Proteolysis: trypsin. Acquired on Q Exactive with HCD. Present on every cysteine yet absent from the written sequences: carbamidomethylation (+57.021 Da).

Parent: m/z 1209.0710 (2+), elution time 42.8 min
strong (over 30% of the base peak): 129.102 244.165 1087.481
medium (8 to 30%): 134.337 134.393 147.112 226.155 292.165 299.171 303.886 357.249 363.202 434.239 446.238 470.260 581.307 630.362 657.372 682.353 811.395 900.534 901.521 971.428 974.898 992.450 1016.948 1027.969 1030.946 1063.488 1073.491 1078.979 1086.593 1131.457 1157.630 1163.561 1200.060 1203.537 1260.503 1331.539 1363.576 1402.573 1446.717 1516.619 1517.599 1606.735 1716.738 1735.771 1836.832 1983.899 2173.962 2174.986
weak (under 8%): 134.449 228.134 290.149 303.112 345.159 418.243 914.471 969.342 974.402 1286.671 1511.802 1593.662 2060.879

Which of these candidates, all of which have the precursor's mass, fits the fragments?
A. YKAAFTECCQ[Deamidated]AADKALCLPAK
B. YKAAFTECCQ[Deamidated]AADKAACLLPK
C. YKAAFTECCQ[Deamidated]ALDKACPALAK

B, that is, YKAAFTECCQ[Deamidated]AADKAACLLPK.

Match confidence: firm
Annotation: 129.102 y1-H2O; 147.112 y1; 226.155 y2-H2O; 244.165 y2; 290.149 internal AAF; 292.165 b2; 303.112 internal AAC; 345.159 internal ACL; 357.249 y3; 363.202 b3; 418.243 internal KAAF; 434.239 b4; 581.307 b5; 630.362 y5; 682.353 b6; 811.395 b7; 900.534 y8; 971.428 b8; 974.402 b17++; 992.450 y17++; 1027.969 y18++; 1030.946 b18++; 1063.488 y19++; 1078.979 b19-NH3++; 1086.593 y10; 1087.481 b19++; 1131.457 b9; 1157.630 y11; 1200.060 prec-H2O++; 1260.503 b10; 1286.671 y12; 1331.539 b11; 1402.573 b12; 1446.717 y13; 1517.599 b13; 1606.735 y14; 1716.738 b15; 1735.771 y15; 1836.832 y16; 1983.899 y17; 2060.879 b18; 2173.962 b19